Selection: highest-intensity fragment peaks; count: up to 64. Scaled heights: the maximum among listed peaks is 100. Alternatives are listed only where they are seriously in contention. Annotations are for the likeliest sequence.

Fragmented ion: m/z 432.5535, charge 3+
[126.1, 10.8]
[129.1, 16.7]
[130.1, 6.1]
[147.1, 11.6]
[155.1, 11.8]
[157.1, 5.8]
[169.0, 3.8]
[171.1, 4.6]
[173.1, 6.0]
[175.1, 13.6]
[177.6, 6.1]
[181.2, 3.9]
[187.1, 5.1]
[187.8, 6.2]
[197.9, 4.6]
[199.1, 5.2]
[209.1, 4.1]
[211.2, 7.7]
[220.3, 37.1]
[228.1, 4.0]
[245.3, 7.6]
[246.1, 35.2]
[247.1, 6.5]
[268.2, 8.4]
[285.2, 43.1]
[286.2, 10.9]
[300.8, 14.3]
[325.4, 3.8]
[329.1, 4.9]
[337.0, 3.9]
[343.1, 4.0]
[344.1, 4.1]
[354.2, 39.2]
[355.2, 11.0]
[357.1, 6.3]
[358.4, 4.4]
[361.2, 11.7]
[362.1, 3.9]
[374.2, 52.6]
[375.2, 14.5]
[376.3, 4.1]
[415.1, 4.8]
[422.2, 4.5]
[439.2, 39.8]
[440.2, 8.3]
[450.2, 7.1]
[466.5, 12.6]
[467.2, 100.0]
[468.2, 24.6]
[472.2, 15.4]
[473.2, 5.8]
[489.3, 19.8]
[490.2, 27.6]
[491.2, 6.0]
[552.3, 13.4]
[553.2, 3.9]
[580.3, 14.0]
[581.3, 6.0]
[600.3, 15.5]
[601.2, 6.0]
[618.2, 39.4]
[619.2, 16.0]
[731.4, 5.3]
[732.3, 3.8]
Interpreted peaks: 147.1 [y1], 374.2 [y3], 489.3 [y4], 618.2 [y5], 731.4 [y6], 285.2 [b2], 472.2 [y4-NH3], 600.3 [y5-H2O], 300.8 [y5-H2O 2+], 268.2 [b2-NH3], 354.2 [b3-H3PO4], 177.6 [b3-H3PO4 2+], 467.2 [b4-H3PO4], 580.3 [b5-H3PO4], 129.1 [a1 or y1-H2O], 375.2 [y3 iso1], 468.2 [b4-H3PO4 iso1], 473.2 [y4-NH3 iso1], 581.3 [b5-H3PO4 iso1], 619.2 [y5 iso1]
Peptide candidates:
#1 RQS(ph)LIEDARK - firm, 99%
Chemical formula: C50H91N18O20P | Precursor mass error: -0.6 ppm | Share of listed intensity explained: 54% | Source protein: Tyrosine 3-monooxygenase (Th, P04177) | Organism: Rattus norvegicus | Neutral mass: 1294.639 Da

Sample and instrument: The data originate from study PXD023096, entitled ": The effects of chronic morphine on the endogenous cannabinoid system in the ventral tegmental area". The sample comes from Rattus norvegicus. The sample: strain: Sprague Dawley; material: ventral tegmental area tissue; extract: RIPA lysate, SDS-PAGE in-gel trypsin digest. Note that the instrument was Orbitrap Fusion Lumos. The fragment scans are low resolution (about ±0.5 m/z).